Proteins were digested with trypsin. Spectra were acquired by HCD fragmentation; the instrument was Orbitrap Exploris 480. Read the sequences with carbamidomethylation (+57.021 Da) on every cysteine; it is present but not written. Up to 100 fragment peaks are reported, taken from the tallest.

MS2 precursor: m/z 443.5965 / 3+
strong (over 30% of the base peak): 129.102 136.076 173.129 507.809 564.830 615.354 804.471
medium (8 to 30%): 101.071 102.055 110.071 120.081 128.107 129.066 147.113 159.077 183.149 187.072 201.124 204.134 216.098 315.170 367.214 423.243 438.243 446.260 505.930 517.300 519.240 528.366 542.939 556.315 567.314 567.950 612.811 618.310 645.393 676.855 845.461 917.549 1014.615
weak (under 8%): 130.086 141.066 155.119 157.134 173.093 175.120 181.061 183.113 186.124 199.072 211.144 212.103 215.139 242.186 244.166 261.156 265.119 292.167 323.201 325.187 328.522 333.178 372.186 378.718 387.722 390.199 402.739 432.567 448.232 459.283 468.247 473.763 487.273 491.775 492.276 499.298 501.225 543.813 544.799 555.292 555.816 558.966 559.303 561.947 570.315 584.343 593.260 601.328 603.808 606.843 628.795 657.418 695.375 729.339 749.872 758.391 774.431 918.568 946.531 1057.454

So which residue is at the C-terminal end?
K, lysine.

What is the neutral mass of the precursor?
Neutral mass = 3 × (m/z − 1.00728) = 1327.768 Da.

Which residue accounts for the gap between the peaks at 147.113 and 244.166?
A residue mass of 97.053, that of proline (P), matches the observed gap of 97.053.

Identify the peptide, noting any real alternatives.
VTNPLFEKRPK
Certainty: firm, 99%
Also possible: none found

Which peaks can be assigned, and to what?
imm. E at 102.055 | imm. F at 120.081 | y1-H2O at 129.102 | y1-NH3 at 130.086 | y1 at 147.113 | a2 at 173.129 | b2-H2O at 183.113 | b2 at 201.124 | y2 at 244.166 | b3 at 315.170 | internal NPL at 325.187 | y6++ at 402.739 | y7++ at 459.283 | y8-NH3++ at 499.298 | y8++ at 507.809 | y4 at 528.366 | y9-NH3++ at 556.315 | y9++ at 564.830 | y10-NH3++ at 606.843 | y10++ at 615.354 | y6 at 804.471 | y7 at 917.549 | y8 at 1014.615
Another precursor seems to contribute: AGEYKDYTAEKAIEGK, 4+, precursor 443.97. Ions: b2 at 129.066 | y2 at 204.134 | y3 at 333.178 | y4 at 446.260 | y5 at 517.300 | y6 at 645.393